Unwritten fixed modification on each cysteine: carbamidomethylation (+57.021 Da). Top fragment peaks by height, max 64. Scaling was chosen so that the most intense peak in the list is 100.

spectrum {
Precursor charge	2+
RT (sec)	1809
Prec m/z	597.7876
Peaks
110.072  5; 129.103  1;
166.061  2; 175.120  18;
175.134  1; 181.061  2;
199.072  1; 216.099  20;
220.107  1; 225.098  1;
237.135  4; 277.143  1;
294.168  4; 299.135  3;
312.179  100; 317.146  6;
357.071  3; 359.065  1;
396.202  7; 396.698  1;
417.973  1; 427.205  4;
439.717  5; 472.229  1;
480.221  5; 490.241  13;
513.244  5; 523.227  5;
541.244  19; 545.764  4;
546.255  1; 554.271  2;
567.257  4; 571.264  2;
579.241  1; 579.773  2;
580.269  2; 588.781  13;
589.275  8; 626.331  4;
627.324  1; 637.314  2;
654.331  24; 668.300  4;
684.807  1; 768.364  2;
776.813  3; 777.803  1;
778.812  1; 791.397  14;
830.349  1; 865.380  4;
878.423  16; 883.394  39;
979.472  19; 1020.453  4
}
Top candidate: SQTSHLNDHR
Posterior probability: 99%
Calculated mass: 1193.5537 Da | Mass error: +5.8 ppm | Matched intensity: 89% | Bonds covered: 9 of 9 | Neutral mass: 1193.561 Da | Residues whose order the peaks leave open: none
Peak identities:
ion	m/z
y1 +R	175.120
y2 +H	312.179
y3 +D	427.205
y6 +HLN	791.397
y6++	396.202
y7 +S	878.423
y7++	439.717
y8 +T	979.472
y8++	490.241
y9++ +Q	554.271
b2 +SQ	216.099
b3 +T	317.146
b5 +SH	541.244
b6 +L	654.331
b7 +N	768.364
b8 +D	883.394
b9 +H	1020.453
y2-H2O	294.168
y5-NH3	637.314
y9-NH3++	545.764
b2-NH3	199.072
b3-H2O	299.135
b5-H2O	523.227
b8-H2O	865.380
a5	513.244
a6	626.331
precursor-H2O++	588.781
precursor-NH3++	589.275
int. SH	225.098
int. HLND	480.221
immonium H	110.072

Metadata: Sample: Homo sapiens. For these spectra the fragmentation method was HCD.